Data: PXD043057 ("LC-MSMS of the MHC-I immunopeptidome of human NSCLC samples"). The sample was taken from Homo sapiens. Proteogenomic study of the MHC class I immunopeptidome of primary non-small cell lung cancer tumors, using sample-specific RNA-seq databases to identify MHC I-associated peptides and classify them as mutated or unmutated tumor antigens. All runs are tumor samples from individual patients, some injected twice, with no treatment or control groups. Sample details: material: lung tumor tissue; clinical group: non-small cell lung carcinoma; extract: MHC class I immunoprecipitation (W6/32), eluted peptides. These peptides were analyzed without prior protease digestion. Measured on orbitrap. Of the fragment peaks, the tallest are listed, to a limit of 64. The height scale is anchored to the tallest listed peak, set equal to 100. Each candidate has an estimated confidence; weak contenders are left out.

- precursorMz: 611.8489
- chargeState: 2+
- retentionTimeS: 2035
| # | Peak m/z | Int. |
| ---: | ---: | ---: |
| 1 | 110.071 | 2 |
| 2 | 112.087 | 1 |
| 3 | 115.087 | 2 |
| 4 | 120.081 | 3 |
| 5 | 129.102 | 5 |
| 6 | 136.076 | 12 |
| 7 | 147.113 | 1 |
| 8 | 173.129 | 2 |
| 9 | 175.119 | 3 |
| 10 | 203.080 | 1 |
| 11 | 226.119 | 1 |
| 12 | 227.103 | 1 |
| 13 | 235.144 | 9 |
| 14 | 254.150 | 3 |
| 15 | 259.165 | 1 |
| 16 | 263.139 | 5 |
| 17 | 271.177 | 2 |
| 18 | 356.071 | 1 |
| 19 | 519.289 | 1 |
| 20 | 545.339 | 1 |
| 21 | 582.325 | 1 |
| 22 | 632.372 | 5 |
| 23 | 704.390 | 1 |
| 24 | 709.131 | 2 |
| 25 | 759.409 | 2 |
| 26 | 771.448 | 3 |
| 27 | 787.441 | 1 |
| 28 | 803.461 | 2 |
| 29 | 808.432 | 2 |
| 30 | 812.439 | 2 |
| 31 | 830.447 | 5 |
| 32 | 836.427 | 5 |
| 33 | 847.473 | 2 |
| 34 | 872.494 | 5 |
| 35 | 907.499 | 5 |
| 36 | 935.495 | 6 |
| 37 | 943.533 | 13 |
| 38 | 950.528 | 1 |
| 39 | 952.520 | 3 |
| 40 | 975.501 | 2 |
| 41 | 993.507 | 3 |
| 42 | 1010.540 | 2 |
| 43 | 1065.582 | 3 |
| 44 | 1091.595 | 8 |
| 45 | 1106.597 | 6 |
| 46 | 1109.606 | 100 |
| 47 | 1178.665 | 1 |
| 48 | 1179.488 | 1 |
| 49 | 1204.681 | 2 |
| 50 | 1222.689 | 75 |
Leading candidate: VYATRSSAVRL
Estimated probability: 99%
Mods: none | Chemical formula: C53H91N17O16 | Error: +0.2 ppm | Explained intensity: 50% | From protein: Vimentin (VIM, P08670) | Position in protein: 60-70 | Organism: Homo sapiens | Neutral mass: 1221.683 Da
Ion assignments:
* 1222.689 = precursor
* 943.533 = y9-NH3
* 136.076 = imm Y
* 235.144 = a2
* 1091.595 = b10
* 1106.597 = y10-NH3
* 935.495 = b9
* 907.499 = a9
* 263.139 = b2
* 872.494 = y8-NH3
* 632.372 = y6
* 836.427 = b8
* 771.448 = y7-NH3
* 808.432 = a8
* 271.177 = y2-NH3
* 545.339 = y5
* 112.087 = imm R-NH3